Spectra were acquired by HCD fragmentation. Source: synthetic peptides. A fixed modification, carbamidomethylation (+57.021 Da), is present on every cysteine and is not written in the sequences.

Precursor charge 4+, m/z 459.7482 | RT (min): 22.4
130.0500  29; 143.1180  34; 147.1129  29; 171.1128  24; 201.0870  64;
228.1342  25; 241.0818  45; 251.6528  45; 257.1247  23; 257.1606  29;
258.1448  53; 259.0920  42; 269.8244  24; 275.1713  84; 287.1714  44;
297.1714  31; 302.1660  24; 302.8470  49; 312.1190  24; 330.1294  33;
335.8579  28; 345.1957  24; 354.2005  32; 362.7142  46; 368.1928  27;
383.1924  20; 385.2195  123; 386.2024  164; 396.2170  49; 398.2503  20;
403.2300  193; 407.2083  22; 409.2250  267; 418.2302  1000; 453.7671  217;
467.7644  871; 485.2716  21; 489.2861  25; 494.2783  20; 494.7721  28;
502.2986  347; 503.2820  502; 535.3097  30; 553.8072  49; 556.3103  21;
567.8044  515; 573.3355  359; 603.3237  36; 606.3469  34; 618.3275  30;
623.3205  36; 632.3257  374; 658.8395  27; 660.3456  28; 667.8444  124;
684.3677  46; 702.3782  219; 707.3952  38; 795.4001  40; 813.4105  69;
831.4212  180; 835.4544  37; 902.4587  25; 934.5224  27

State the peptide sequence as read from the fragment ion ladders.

With a charge of 4+, the precursor at m/z 459.7482 amounts to 1834.964 Da as a neutral molecule.

y series read C-terminus first; origin at water plus a proton (19.018):
y1 147.1129: +128.0951 = K
y2 275.1713: +128.0584 = Q
y3 403.2300: +128.0587 = Q
y4 502.2986: +99.0686 = V
y5 573.3355: +71.0369 = A
y6 702.3782: +129.0427 = E
y7 831.4212: +129.0430 = E
y8 902.4587: +71.0375 = A
Difference between MH+ and the last y ion: 933.51 = residues left unassigned

The b ions, taken from the N-terminus, build up from a proton (1.007):
b ion 398.2503: +397.2430 = residues left unassigned
b ion 535.3097: +137.0594 = H
b ion 606.3469: +71.0372 = A
b ion 707.3952: +101.0483 = T
b ion 835.4544: +128.0592 = Q
b ion 934.5224: +99.0680 = V

From these steps alone: <397.2430>HATQVAEEAVQQK.

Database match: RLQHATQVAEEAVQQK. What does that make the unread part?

- RLQ: calculated 397.244, observed 397.2430
Whole peptide: calculated 1834.965 Da, measured 1834.964.

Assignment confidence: 0.99
Identified fragments:
internal VA-CO 143.1180
y(1) 147.1129
internal VA 171.1128
internal AE 201.0870
internal QV 228.1342
internal EE-H2O 241.0818
y(4)(2+) 251.6528
internal QQ 257.1247
y(2)-H2O 257.1606
y(2)-NH3 258.1448
internal EE 259.0920
y(2) 275.1713
y(5)(2+) 287.1714
internal AEE-H2O 312.1190
internal AEE 330.1294
b(9)(3+) 335.8579
b(6)-H2O(2+) 345.1957
b(6)(2+) 354.2005
y(3)-H2O 385.2195
y(3)-NH3 386.2024
b(3) 398.2503
y(3) 403.2300
y(7)-H2O(2+) 407.2083
b(7)-H2O(2+) 409.2250
b(7)(2+) 418.2302
b(8)(2+) 467.7644
y(4)-NH3 485.2716
b(9)-H2O(2+) 494.2783
b(9)-NH3(2+) 494.7721
y(4) 502.2986
b(9)(2+) 503.2820
b(4) 535.3097
y(5)-NH3 556.3103
b(10)(2+) 567.8044
y(5) 573.3355
b(5) 606.3469
b(11)-H2O(2+) 623.3205
b(11)(2+) 632.3257
b(12)-H2O(2+) 658.8395
b(12)(2+) 667.8444
y(6)-H2O 684.3677
y(6) 702.3782
b(6) 707.3952
y(7)-H2O 813.4105
y(7) 831.4212
b(7) 835.4544
y(8) 902.4587
b(8) 934.5224